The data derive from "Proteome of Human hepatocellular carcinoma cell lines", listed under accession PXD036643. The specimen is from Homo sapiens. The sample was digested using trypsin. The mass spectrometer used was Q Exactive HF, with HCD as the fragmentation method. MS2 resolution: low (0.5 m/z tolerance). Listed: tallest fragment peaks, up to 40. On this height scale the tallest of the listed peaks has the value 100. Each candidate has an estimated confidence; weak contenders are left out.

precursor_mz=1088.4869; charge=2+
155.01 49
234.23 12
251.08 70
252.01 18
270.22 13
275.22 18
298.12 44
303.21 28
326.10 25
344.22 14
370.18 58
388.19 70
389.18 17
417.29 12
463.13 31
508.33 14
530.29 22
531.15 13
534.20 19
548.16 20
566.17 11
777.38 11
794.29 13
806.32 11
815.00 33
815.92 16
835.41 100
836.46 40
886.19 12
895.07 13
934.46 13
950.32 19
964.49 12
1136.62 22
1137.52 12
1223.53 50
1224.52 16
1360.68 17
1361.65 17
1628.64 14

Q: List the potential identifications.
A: {"LHHC[+57.0215]PGNHSWDSTISGSQR": 0.99}

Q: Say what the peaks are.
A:
303.21 y2
534.20 y5
835.41 y8
950.32 y9
1136.62 y10
1223.53 y11
1360.68 y12
1628.64 y15
815.00 y15^2
895.07 y16^2
251.08 b2
388.19 b3
548.16 b4
370.18 b3-18
530.29 b4-18
389.18 b3 13C
836.46 y8 13C
1137.52 y10 13C
1224.52 y11 13C
1361.65 y12 13C

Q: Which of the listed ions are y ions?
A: y2, y5, y8, y9, y10, y11, y12, y15 and y16.